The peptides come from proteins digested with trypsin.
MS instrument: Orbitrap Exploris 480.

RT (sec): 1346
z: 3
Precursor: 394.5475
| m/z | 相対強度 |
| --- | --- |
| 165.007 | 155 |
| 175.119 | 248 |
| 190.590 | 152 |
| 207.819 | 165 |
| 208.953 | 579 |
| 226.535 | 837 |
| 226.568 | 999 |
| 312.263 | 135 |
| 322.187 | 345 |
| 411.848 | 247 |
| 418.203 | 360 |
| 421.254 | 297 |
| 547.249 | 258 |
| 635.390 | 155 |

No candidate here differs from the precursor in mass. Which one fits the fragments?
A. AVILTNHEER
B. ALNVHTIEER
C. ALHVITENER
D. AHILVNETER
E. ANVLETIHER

Candidate C. Compare the matched b and y ions: 1 for A, 1 for B, 6 for C, 2 for D and 1 for E.

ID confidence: almost certain
Assigned peaks: 175.119 -> y1, 322.187 -> b3, 418.203 -> y3, 421.254 -> b4, 547.249 -> y4, 635.390 -> b6